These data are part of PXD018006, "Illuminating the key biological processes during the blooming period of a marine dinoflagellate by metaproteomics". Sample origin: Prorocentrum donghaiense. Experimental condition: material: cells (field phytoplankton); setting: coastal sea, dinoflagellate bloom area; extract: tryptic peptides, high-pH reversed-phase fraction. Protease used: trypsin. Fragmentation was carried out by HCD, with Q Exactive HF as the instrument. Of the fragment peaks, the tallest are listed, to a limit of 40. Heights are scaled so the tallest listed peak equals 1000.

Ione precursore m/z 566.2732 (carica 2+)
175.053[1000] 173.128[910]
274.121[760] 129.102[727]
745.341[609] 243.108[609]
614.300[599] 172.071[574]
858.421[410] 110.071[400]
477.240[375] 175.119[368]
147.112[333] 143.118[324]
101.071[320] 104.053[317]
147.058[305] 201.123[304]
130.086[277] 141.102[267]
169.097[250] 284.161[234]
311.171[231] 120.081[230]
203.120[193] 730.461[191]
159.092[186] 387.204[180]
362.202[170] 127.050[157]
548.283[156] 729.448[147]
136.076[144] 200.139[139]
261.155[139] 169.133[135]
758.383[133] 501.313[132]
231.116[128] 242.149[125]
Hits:
* [Carbamyl]-MVLMHSNTR [0.85]
* something else [0.15]
Modified residues: carbamylation on the N-terminus | Elemental formula: C45H78N16O14S2 | Calculated mass: 1130.5325 Da | Error: -0.6 ppm | Explained intensity: 40% | Backbone bonds with an ion: 6 of 8
Peaks accounted for: immonium M 104.053 | immonium H 110.071 | a1 147.058 | b1 175.053 | y1 175.119 | b2 274.121 | b3 387.204 | y4 477.240 | y5 614.300 | y6 745.341 | y7 858.421